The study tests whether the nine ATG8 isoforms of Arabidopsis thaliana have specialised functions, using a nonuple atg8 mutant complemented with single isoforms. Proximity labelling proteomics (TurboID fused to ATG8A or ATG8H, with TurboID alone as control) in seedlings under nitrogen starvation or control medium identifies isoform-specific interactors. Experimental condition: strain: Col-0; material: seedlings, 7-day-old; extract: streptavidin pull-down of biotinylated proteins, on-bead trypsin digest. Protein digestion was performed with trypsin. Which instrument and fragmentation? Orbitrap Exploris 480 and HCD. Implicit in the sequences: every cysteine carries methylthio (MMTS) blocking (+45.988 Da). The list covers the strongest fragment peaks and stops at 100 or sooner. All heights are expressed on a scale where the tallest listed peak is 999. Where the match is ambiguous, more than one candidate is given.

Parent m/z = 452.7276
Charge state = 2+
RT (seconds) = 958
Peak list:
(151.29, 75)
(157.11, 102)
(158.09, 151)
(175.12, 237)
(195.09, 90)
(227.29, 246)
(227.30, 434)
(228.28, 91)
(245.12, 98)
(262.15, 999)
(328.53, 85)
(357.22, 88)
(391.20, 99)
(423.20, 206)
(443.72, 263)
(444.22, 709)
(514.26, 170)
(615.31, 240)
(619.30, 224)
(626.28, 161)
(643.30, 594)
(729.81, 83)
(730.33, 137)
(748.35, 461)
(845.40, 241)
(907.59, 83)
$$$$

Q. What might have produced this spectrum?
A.
#1 REVEESR | 99%

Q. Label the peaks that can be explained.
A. y1 = 175.12 | y2 = 262.15 | y3 = 391.20 | y5 = 619.30 | y6 = 748.35 | b4 = 514.26 | b5 = 643.30 | b6 = 730.33 | y1-H2O = 157.11 | y1-NH3 = 158.09 | y2-NH3 = 245.12 | b5-NH3 = 626.28 | a3 = 357.22 | a5 = 615.31 | p-H2O²⁺ = 443.72 | p-NH3²⁺ = 444.22

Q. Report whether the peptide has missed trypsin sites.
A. Number missed: 1, directly after R1.

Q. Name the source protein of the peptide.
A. RING-type E3 ubiquitin transferase (AT9943_LOCUS4938, A0A7G2E7C7), residues 353 to 359 (shared; other genes: 3).